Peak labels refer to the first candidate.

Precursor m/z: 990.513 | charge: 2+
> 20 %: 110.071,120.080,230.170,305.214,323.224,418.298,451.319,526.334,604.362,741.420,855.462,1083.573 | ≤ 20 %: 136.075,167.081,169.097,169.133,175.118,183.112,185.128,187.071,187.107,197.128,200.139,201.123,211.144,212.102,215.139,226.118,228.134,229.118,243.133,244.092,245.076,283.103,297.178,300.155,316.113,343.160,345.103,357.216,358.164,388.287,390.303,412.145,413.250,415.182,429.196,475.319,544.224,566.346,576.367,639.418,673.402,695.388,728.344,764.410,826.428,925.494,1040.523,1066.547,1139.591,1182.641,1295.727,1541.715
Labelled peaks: 451.319 is y1 +K(tmtpro); 566.346 is y2 +D; 695.388 is y3 +E; 826.428 is y4 +M; 925.494 is y5 +V; 1040.523 is y6 +D; 1139.591 is y7 +V; 229.118 is b2 +DL; 300.155 is b3 +A; 415.182 is b4 +D; 544.224 is b5 +E; 728.344 is b7 +LA; 201.123 is a2; 305.214 is whole tag
What it could be:
1) DLADELALVDVMEDK(tmtpro) (secure, 99%)
Formula: C79[13C]7H143N17[15N]2O31S; Intensity explained: 20%; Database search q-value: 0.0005

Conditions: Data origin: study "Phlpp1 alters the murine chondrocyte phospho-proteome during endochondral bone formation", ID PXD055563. Species of origin: Mus musculus. Conditions of this sample: material: chondrocytes; extract: total protein (unenriched); fraction: 12. Protein digestion was performed with trypsin. These spectra were measured on Orbitrap Fusion Lumos.